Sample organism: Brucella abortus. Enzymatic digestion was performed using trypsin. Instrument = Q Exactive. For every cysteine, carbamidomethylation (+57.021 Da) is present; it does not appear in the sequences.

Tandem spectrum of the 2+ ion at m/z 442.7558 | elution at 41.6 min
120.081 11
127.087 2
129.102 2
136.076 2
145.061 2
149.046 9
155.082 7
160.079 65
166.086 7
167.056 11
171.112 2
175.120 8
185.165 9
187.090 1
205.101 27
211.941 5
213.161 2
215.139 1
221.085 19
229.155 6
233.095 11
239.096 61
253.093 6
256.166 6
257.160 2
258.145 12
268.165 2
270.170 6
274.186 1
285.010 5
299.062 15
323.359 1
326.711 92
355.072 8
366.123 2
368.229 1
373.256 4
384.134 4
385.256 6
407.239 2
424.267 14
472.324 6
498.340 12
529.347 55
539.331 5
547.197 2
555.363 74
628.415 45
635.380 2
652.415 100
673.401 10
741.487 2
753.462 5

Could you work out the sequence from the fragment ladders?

With a charge of 2+, the precursor at m/z 442.7558 amounts to 883.497 Da as a neutral molecule.

y-ion ladder, read starting at the C-terminus, from H2O plus a proton (19.018):
y2 229.155: +210.137 = tentatively L/I + P, order unknown
y3 385.256: +156.101 = R
y4 498.340: +113.084 = L/I
y5 555.363: +57.023 = G
y6 652.415: +97.052 = P
y7 753.462: +101.047 = T
The last y ion falls 131.04 short of MH+, which corresponds to M

The steps fix MTPGLR[210.137], where a mass stands for residues that they leave open. Leu and Ile weigh the same, so both are written L.

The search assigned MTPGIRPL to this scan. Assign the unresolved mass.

210.137: PL, 210.137 by calculation
Calculated mass 883.495 Da; observed 883.497 Da.

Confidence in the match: 0.99
Annotation: internal-PG-CO (127.087); internal-PG (155.082); internal-GI (171.112); a2 (205.101); y2 (229.155); b2 (233.095); internal-PGI (268.165); y6^2 (326.711); y3-NH3 (368.229); y3 (385.256); internal-PGIR (424.267); y4 (498.340); y5 (555.363); y6 (652.415); y7 (753.462)